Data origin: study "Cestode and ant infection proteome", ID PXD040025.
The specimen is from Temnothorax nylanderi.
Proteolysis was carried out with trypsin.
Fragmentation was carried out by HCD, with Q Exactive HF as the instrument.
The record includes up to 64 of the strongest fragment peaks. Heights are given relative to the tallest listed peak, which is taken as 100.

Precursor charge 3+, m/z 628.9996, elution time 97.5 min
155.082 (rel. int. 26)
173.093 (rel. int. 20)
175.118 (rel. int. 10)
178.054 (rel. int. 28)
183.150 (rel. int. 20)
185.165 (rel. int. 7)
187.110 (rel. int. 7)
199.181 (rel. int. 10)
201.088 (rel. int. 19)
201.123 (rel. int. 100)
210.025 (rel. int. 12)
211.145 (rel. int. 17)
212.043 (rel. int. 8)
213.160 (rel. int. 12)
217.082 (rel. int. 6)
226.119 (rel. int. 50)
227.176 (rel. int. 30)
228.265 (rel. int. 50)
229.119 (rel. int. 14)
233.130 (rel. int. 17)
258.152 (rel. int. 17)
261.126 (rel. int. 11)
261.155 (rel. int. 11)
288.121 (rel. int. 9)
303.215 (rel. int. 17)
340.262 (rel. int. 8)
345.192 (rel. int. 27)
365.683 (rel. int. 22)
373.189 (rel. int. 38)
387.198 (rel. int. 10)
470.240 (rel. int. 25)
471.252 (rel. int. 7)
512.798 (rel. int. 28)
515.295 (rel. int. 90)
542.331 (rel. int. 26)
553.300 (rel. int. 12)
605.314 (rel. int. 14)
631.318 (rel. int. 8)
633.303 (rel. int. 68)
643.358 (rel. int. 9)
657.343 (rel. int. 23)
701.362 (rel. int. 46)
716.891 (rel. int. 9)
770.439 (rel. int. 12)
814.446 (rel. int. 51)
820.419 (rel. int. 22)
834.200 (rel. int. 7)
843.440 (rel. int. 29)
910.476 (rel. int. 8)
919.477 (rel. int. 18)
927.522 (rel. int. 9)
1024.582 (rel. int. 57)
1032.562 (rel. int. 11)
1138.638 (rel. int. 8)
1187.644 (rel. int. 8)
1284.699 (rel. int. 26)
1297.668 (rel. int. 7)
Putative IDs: {"DIPGAFPYPIIADPDRK": 0.99}
PTMs: none
Molecular formula: C88H133N21O25
Calculated mass: 1883.9781 Da
Error: -0.6 ppm
Cleavages seen: 9 of 16
Peaks accounted for:
* 201.123 = a2
* 226.119 = int(PGA)
* 229.119 = b2
* 258.152 = y4(2+)
* 303.215 = y2
* 373.189 = int(PGAF)
* 470.240 = int(PGAFP)
* 512.798 = y9(2+)
* 515.295 = y4
* 633.303 = int(PGAFPY)
* 701.362 = y6
* 814.446 = y7
* 927.522 = y8
* 1024.582 = y9
* 1187.644 = y10
* 1284.699 = y11